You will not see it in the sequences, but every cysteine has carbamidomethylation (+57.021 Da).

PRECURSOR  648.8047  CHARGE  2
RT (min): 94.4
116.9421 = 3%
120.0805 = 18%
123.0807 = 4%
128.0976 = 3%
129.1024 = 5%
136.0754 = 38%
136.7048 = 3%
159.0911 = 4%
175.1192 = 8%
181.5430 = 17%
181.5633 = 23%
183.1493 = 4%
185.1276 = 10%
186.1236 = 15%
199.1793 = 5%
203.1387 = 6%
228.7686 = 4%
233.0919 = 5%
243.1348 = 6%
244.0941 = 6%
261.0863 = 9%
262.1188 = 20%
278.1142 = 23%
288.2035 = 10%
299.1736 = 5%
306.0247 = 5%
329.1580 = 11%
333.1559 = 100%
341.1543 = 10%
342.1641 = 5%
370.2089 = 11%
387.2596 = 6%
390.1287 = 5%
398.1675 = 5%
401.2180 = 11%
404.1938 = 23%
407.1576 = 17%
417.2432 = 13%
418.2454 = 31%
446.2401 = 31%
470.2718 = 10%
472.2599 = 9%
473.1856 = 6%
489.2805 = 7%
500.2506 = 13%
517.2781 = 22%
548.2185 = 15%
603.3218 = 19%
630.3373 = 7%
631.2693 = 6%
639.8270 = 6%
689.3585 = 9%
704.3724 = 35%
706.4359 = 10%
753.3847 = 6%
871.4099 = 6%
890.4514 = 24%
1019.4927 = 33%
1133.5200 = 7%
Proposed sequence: YNEWTWELR
Posterior probability: 99%
Modified residues: none
Molecular formula: C61H81N15O17
Theoretical neutral mass: 1295.5935 Da
Error: +1.0 ppm
Matched intensity: 31%
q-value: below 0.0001
Protein: Interferon-induced very large GTPase 1 (Gvin1, Q80SU7)
Protein positions: 1757-1765
Organism: Mus musculus
Order taken from the database: none
Marked peaks: 175.1192 -> y1, 288.2035 -> y2, 417.2432 -> y3, 603.3218 -> y4, 704.3724 -> y5, 890.4514 -> y6, 1019.4927 -> y7, 1133.5200 -> y8, 278.1142 -> b2, 407.1576 -> b3, 261.0863 -> b2-NH3, 390.1287 -> b3-NH3, 136.0754 -> Imm-Y, 159.0911 -> Imm-W

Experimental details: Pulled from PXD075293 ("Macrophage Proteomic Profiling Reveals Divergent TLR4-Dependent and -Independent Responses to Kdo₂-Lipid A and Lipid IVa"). The origin of the sample is Mus musculus. Sample details: strain: immortalized bone-marrow-derived macrophages (iBMDM); material: cells; genotype: wild type; treatment: Pam3CSK4 priming then transfected Kdo2-lipid A (double stimulation); time: 6 h priming then 24 h transfection. Digestion of the proteins employed trypsin. Instrument and fragmentation method: LTQ Orbitrap Elite, HCD.